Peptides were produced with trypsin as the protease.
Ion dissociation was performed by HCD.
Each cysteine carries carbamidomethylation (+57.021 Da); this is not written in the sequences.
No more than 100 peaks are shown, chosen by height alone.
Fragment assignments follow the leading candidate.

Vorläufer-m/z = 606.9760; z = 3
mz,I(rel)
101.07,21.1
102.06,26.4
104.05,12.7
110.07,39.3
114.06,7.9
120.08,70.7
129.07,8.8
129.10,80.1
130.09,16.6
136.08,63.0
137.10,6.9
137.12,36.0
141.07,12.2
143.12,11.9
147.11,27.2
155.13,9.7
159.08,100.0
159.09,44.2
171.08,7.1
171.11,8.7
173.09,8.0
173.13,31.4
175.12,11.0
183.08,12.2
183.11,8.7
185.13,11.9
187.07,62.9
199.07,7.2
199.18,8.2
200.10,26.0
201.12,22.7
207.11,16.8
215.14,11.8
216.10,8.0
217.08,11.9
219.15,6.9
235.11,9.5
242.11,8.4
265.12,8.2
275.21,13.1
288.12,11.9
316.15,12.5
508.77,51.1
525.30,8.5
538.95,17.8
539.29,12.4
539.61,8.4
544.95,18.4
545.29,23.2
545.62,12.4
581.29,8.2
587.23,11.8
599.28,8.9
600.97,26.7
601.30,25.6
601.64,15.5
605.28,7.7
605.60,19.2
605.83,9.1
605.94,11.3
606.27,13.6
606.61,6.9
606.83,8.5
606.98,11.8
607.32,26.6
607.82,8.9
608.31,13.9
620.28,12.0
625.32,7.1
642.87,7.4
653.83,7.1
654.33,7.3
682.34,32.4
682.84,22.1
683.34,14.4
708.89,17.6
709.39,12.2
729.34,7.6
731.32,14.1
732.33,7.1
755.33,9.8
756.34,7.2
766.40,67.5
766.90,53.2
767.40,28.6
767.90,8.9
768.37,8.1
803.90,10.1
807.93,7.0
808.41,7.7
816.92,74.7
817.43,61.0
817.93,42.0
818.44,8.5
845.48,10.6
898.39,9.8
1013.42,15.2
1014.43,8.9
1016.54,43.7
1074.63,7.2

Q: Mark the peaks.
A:
m/z 159.08: a2
m/z 129.10: y1-H2O
m/z 816.92: y15^2
m/z 766.40: y14^2
m/z 187.07: b2
m/z 817.43: y15^2 13C
m/z 766.90: y14^2 13C
m/z 817.93: y15^2 13C2
m/z 767.40: y14^2 13C2
m/z 147.11: y1
m/z 600.97: parent-H2O^3
m/z 102.06: immonium E
m/z 601.30: parent-H2O^3 13C
m/z 545.29: y15^3 13C
m/z 101.07: immonium Q
m/z 544.95: y15^3
m/z 708.89: y13^2
m/z 130.09: y1-NH3
m/z 601.64: parent-H2O^3 13C2
m/z 275.21: y2
m/z 545.62: y15^3 13C2
m/z 709.39: y13^2 13C
m/z 288.12: b3
m/z 845.48: y8
m/z 767.90: y14^2 13C3
m/z 808.41: y15-NH3^2
m/z 642.87: y12-NH3^2
m/z 1074.63: y10
m/z 807.93: y15-H2O^2

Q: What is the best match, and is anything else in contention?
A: DATN[Deamidated]DQVTKDAAEAIKK, 0.95